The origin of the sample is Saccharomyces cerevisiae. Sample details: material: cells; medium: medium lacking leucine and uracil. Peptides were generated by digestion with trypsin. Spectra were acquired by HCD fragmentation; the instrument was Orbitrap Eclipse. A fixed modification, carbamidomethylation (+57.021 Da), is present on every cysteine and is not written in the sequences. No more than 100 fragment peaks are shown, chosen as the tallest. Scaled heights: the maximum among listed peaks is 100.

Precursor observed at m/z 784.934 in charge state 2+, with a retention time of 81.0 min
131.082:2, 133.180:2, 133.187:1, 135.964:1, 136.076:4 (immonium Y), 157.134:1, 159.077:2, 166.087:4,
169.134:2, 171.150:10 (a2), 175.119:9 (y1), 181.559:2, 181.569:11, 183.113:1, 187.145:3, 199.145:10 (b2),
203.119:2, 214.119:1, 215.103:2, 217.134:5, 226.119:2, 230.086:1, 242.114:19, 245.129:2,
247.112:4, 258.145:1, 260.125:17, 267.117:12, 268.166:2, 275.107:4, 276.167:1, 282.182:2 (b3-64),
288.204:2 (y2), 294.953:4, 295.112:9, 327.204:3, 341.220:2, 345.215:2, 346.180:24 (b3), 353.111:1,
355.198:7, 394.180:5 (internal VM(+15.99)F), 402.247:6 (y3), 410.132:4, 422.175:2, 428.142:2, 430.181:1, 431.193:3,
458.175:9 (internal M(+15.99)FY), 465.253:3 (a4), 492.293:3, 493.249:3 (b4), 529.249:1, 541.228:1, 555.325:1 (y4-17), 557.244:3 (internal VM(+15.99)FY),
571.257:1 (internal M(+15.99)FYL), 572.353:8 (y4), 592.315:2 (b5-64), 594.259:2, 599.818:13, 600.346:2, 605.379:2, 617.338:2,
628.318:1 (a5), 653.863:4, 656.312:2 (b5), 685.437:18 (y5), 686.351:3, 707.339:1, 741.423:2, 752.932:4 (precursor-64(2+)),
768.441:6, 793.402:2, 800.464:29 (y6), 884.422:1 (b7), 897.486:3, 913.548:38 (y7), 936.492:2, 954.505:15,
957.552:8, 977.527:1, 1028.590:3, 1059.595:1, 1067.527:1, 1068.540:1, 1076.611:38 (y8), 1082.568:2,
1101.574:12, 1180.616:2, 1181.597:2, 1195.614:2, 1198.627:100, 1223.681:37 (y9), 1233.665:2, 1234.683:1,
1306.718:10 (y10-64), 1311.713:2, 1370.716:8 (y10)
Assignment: VVM(+15.99)FYLDLK(+42.01)NIR
How sure: secure, 99%
Other candidates: none close
Molecular formula: C73H117N17O19S; Theoretical neutral mass: 1567.8432 Da; Share of listed intensity explained: 45%; Bonds covered: 10 of 11; Protein: Aspartate--tRNA ligase, cytoplasmic (DPS1, P04802); Organism: Saccharomyces cerevisiae; Observed mass: 1567.853 Da